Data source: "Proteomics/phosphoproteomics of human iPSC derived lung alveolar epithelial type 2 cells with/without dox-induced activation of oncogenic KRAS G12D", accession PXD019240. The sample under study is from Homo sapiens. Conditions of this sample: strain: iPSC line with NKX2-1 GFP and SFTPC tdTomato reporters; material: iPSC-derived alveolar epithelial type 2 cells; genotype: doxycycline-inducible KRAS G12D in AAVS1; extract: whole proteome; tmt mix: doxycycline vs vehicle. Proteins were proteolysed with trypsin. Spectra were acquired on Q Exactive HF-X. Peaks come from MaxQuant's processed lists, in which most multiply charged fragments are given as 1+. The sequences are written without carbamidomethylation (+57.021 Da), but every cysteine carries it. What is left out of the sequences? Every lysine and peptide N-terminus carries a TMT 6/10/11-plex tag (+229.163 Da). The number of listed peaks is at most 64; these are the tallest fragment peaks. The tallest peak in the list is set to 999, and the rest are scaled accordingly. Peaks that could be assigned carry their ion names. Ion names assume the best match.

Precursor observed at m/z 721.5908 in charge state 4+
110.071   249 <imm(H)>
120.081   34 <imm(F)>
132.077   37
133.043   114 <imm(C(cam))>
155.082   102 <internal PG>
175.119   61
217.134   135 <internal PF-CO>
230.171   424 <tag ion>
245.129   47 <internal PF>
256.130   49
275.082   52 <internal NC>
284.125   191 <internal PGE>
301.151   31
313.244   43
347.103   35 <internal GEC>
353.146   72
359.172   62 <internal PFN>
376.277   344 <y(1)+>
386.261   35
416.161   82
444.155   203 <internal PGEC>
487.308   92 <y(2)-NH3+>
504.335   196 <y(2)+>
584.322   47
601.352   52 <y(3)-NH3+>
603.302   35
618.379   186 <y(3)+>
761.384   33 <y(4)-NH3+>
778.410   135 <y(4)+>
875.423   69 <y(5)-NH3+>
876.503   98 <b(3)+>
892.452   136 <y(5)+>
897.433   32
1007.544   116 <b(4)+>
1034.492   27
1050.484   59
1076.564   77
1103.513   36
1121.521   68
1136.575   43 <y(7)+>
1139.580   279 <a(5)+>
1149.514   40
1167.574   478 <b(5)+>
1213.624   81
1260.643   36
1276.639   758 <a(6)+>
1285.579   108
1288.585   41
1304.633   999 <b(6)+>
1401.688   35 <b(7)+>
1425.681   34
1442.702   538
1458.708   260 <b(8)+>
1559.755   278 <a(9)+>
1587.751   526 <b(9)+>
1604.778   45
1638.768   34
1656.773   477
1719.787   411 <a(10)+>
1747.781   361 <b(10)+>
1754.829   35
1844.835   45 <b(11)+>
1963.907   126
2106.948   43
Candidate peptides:
#1 CKEMCHPGECPFNCNQK	99%
Mods: only the fixed ones
Molecular formula: C111[13C]12H194N31[15N]3O35S5
Calculated monoisotopic mass: 2882.3363 Da
Error: -0.8 ppm
Bond coverage: 14 of 16
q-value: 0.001
Precursor neutral mass: 2882.334 Da
Stretches of unproven order: C1-E3